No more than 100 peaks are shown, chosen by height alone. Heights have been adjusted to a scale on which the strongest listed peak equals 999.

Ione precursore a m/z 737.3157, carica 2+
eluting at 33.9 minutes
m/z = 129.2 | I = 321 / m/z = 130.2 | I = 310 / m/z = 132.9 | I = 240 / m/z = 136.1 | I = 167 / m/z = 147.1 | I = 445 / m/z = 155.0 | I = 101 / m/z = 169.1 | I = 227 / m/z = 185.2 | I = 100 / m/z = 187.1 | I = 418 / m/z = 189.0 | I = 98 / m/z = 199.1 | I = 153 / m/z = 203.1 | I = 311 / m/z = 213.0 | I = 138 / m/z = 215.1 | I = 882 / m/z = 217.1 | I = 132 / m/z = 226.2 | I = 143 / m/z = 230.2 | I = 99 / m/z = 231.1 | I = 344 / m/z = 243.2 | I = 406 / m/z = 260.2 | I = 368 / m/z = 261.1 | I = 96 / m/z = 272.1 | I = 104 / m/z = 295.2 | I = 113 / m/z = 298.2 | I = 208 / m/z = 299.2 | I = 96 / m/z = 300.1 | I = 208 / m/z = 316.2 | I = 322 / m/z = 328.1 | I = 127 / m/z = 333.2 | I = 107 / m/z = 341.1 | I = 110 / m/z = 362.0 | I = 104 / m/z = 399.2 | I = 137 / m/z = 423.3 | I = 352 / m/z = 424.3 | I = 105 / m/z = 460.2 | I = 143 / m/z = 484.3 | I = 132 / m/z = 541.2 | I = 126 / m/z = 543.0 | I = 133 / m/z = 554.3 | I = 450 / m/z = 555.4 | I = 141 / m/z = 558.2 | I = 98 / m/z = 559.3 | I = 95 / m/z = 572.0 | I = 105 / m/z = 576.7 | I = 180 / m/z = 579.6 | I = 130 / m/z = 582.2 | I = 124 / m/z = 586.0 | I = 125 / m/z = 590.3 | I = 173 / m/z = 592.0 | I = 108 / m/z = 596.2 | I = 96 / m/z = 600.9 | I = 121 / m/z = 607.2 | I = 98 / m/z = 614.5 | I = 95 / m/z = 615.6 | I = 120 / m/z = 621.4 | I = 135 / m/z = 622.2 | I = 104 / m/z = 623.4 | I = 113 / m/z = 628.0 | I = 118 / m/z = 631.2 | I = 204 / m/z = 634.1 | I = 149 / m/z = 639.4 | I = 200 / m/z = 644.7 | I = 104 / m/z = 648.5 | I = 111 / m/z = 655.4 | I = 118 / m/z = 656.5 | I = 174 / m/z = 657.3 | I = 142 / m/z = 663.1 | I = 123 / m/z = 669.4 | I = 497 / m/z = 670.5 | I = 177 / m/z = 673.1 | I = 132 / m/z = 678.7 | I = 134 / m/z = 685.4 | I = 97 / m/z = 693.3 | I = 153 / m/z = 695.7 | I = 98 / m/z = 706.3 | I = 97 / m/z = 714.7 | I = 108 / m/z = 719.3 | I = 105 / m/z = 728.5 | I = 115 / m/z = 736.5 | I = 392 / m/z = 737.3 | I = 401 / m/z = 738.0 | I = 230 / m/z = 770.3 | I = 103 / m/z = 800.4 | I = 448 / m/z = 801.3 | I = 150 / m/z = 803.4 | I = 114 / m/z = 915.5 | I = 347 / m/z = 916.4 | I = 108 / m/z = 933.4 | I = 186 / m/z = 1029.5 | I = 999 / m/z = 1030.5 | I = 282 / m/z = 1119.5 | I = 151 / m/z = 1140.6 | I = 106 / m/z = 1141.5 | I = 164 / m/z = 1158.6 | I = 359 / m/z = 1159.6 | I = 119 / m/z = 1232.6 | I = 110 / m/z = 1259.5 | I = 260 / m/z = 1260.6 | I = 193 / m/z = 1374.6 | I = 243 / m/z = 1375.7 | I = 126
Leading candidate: VDTENDMDMYLK
Certainty: near certain
Modified residues: none
Formula: C61H96N14O24S2
Theoretical neutral mass: 1472.6163 Da
Precursor error: +0.3 ppm
Backbone bonds with an ion: 11 of 11
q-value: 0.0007
From protein: Uncharacterized protein (Ccel_0254, B8I561)
Protein's organism: Ruminiclostridium cellulolyticum
Precursor neutral mass: 1472.617 Da
Annotated peaks: y_8 at 1029.5, b_2 at 215.1, y_5 at 669.4, y_4 at 554.3, y_6 at 800.4, y_1 at 147.1, a_2 at 187.1, y_2-NH3 at 243.2, y_2 at 260.2, y_9 at 1158.6, y_3 at 423.3, y_7 at 915.5, b_3 at 316.2, y_1-H2O at 129.2, y_8 isotope at 1030.5, y_10 at 1259.5, y_11 at 1374.6, b_3-H2O at 298.2, y_10 isotope at 1260.6, y_5 isotope at 670.5, imm Y at 136.1, y_9-NH3 at 1141.5, y_6 isotope at 801.3, y_4 isotope at 555.4, b_5-H2O at 541.2, y_11 isotope at 1375.7, y_9 isotope at 1159.6, precursor-H2O(2+) at 728.5, y_7 isotope at 916.4, y_3 isotope at 424.3, b_5 at 559.3

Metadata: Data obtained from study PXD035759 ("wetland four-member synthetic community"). Enzyme used for proteolysis: trypsin. Instrument: LTQ Orbitrap Elite (fragmentation by HCD). Expect fragment mass errors of up to 0.5 m/z.